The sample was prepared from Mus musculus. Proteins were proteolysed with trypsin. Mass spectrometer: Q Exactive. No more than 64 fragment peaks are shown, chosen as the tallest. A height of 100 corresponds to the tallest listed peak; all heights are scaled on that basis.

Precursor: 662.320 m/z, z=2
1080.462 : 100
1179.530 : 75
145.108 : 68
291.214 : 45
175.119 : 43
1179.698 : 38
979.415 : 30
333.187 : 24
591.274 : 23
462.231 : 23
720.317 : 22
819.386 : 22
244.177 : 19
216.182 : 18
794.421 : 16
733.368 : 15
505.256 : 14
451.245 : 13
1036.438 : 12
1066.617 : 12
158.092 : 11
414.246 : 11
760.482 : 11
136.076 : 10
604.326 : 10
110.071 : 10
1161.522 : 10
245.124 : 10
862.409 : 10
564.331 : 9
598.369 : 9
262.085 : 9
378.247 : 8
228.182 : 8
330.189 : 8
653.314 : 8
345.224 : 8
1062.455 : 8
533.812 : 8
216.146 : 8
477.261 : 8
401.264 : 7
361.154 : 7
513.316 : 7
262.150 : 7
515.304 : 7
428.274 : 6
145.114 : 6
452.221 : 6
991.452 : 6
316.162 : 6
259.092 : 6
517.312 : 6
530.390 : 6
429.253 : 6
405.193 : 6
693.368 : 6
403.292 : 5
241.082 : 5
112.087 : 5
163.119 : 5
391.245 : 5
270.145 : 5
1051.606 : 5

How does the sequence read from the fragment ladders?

The neutral mass calculated from the precursor m/z 662.320 and charge 2+ is 1322.625 Da.

For the y series, read from the C-terminus and start from water plus a proton (19.018):
y1 175.119: +156.101 = R
y2 262.150: +87.031 = S
y3 333.187: +71.037 = A
y4 462.231: +129.044 = E
y5 591.274: +129.043 = E
y6 720.317: +129.043 = E
y7 819.386: +99.069 = V
y8 979.415: +160.029 = C(+57.02)
y9 1080.462: +101.047 = T
Delta mass, final y ion to intact peptide (MH+): 243.17 = V with the terminal +144.10

b series, read from the N-terminus, beginning at a proton (1.007):
b1 244.177: +243.170 = V with the terminal +144.10
b2 345.224: +101.047 = T
b3 505.256: +160.032 = C(+57.02)
b4 604.326: +99.070 = V
b5 733.368: +129.042 = E
b6 862.409: +129.041 = E
b7 991.452: +129.043 = E
The last b ion falls 314.17 short of MH+ minus water, which corresponds to an unassigned stretch

Assigned peptide (itraq4)-VTC(cam)VEEEASR, theoretical mass 1322.626 Da.

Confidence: 99%
Peaks accounted for: 1080.462 -> y9 | 145.108 -> intact tag | 175.119 -> y1 | 979.415 -> y8 | 333.187 -> y3 | 591.274 -> y5 | 462.231 -> y4 | 720.317 -> y6 | 819.386 -> y7 | 244.177 -> b1 | 216.182 -> a1 | 733.368 -> b5 | 505.256 -> b3 | 158.092 -> y1-17 | 604.326 -> b4 | 245.124 -> y2-17 | 862.409 -> b6 | 262.085 -> internal TC(cam) | 653.314 -> prec-18^2 | 345.224 -> b2 | 1062.455 -> y9-18 | 477.261 -> a3 | 361.154 -> internal TC(cam)V | 262.150 -> y2 | 991.452 -> b7 | 316.162 -> y3-17 | 259.092 -> internal EE | 241.082 -> internal EE-18 | 112.087 -> imm R-17